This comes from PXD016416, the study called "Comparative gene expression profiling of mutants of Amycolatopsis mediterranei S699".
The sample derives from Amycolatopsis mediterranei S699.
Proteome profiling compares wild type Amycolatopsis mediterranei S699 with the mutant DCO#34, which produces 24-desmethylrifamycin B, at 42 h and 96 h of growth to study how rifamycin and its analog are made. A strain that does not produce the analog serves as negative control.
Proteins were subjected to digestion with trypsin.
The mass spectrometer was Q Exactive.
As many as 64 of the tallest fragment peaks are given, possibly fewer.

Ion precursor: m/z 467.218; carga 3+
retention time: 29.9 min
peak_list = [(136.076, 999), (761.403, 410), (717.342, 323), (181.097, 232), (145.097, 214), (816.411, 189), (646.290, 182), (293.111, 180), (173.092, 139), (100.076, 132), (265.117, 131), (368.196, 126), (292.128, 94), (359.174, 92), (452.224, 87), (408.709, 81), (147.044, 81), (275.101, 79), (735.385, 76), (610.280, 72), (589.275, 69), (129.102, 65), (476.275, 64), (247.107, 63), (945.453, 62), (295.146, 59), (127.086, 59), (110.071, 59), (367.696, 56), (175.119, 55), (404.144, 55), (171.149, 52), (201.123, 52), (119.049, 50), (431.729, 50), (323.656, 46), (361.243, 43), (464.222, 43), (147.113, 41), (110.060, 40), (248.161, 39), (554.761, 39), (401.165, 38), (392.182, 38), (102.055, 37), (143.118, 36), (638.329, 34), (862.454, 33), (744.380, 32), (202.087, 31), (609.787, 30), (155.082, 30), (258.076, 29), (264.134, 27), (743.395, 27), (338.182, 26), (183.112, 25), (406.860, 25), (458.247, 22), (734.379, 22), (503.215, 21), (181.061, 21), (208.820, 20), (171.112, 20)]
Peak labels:
imm E 102.055
imm H 110.071
imm Y 136.076
internal VA-CO 143.118
internal VA 171.112
y1+ 175.119
a2+ 264.134
internal YE-CO 265.117
b2-NH3+ 275.101
b2+ 292.128
internal YE 293.111
y4++ 295.146
y5++ 323.656
y2+ 338.182
y6++ 359.174
internal YEV 392.182
y7++ 408.709
y3+ 452.224
y8-H2O++ 464.222
y9++ 554.761
y10-H2O++ 609.787
y10-NH3++ 610.280
y6+ 717.342
y7+ 816.411
y8+ 945.453
Top candidate: YQYEVAGHNYR
Confidence in the match: confident, 99%
Other contenders: none
Modified residues: none
Theoretical neutral mass: 1398.6317 Da
Share of listed intensity explained: 51%
Cleavages seen: 9 of 10
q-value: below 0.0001
Protein's organism: Amycolatopsis mediterranei
Precursor neutral mass: 1398.632 Da